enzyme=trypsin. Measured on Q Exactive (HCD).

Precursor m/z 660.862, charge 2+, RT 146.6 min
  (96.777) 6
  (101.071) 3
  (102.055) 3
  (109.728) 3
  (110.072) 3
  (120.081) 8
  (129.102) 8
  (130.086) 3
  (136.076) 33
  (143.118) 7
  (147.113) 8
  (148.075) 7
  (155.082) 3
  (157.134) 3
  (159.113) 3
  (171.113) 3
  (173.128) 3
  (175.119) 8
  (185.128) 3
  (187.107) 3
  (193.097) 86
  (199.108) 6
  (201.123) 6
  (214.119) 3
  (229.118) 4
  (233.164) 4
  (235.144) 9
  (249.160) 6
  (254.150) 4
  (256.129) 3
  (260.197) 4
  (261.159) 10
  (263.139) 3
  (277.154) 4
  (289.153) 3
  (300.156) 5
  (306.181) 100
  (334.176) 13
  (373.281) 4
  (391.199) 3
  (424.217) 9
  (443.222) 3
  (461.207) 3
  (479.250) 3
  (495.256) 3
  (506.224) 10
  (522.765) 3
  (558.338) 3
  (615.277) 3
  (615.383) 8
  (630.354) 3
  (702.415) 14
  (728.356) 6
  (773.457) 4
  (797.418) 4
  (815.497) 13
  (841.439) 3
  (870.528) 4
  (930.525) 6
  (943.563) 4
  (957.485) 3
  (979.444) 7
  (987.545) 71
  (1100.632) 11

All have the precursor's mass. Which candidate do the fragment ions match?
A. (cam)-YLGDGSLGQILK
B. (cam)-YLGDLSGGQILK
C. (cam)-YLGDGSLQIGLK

B, peptide (cam)-YLGDLSGGQILK.

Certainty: 0.85
Ion assignments: 306.181 -> a2 | 193.097 -> a1 | 987.545 -> y10 | 136.076 -> imm. Y | 702.415 -> y7 | 815.497 -> y8 | 334.176 -> b2 | 1100.632 -> y11 | 506.224 -> b4 | 147.113 -> y1 | 129.102 -> y1-H2O | 615.383 -> y6 | 143.118 -> LG-CO internal | 930.525 -> y9 | 201.123 -> LS internal | 229.118 -> DL internal | 260.197 -> y2 | 373.281 -> y3 | 130.086 -> y1-NH3 | 391.199 -> b3 | 101.071 -> imm. Q | 171.113 -> LG internal | 173.128 -> LS-CO internal